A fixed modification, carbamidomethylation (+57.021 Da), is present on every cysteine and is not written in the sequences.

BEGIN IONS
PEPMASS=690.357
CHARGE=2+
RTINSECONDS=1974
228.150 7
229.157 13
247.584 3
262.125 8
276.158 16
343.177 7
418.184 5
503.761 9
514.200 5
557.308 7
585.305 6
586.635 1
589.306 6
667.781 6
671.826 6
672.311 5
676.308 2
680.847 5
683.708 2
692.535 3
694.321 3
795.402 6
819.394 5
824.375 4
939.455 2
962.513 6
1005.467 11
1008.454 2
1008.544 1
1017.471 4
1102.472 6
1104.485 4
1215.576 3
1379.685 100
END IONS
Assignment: RADELSFADVEK
Conf.: very likely, 90%
Modifications: none | Formula: C59H94N16O22 | Share of listed intensity explained: 60% | Backbone bonds with an ion: 6 of 11 | Protein's organism: Chlamydomonas reinhardtii
Assigned peaks:
1379.685 → precursor
276.158 → y2
1005.467 → b9
343.177 → b3
228.150 → b2
557.308 → a5
585.305 → b5
795.402 → y7
819.394 → b7
1215.576 → b11-H2O

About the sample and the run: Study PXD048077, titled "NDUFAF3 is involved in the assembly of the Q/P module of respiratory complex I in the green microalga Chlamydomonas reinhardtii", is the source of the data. Origin (species): Chlamydomonas reinhardtii. Recorded for this sample: material: purified mitochondria; extract: immunoprecipitation eluate. Cleavage enzyme: trypsin. Acquisition instrument: Q Exactive.